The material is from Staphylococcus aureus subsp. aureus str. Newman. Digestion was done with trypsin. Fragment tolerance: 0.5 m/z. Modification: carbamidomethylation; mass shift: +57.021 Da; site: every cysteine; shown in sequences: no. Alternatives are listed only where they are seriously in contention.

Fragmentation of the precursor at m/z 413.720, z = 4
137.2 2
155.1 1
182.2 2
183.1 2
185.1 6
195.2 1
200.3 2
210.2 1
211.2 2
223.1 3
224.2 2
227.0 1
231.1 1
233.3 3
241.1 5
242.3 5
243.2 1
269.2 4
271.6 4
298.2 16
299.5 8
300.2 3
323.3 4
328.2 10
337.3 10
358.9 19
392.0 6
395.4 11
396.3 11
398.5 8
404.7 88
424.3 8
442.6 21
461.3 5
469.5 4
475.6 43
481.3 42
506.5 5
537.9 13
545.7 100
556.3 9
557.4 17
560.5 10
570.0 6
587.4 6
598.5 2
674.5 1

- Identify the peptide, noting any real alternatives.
  QVVDK[Label:13C(6)15N(2)]LFSEHFER[Label:13C(6)15N(4)] (secure, 99%)

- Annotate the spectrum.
  185.1 = y1; 461.3 = y3; 481.3 = y7++; 537.9 = y8++; 358.9 = y8+++; 404.7 = y9+++; 442.6 = y10+++; 475.6 = y11+++; 424.3 = b4-H2O; 560.5 = b5-H2O; 337.3 = b6-H2O++; 587.4 = b10-H2O++

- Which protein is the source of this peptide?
  DNA gyrase subunit B (gyrB, P0A0K8), residues 358 to 370 (not unique: other genes encoding it, 1).

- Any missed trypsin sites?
  The peptide contains none.